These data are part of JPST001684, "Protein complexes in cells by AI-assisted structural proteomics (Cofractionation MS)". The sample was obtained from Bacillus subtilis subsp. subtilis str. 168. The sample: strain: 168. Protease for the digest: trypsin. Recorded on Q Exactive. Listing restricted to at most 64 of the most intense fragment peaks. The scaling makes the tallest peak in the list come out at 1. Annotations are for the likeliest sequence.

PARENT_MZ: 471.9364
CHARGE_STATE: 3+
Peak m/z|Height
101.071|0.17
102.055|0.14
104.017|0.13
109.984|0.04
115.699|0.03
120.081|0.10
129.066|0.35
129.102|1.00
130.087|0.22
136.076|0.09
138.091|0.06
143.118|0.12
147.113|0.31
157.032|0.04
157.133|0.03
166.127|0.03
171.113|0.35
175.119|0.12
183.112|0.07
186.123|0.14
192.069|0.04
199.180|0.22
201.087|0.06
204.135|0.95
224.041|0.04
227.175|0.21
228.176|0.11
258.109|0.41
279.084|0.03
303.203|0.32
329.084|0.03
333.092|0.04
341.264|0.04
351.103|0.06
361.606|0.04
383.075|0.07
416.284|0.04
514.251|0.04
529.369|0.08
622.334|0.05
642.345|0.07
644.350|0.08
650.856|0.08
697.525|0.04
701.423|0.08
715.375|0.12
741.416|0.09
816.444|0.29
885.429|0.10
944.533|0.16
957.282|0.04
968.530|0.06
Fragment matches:
147.113,y1
204.135,y2
303.203,y3
416.284,y4
529.369,y5
701.423,y7
816.444,y8
944.533,y9
650.856,y13++
171.113,b2
885.429,b9
129.102,y1-H2O
130.087,y1-NH3
186.123,y2-H2O
642.345,y13-NH3++
143.118,a2
101.071,int. GA-CO
129.066,int. GA
199.180,int. LL-CO
201.087,int. AE
227.175,int. LL
258.109,int. GAE
102.055,E immonium
Leading candidate: IGAEVKDGDLLVGK (0.99)
Modified residues: none
Calculated monoisotopic mass: 1412.7875 Da
Mass error: -0.1 ppm
Matched intensity: 77%
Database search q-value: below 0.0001
Protein's organism: Bacillus subtilis
Residues whose order the peaks leave open: A3-V5, G8-D9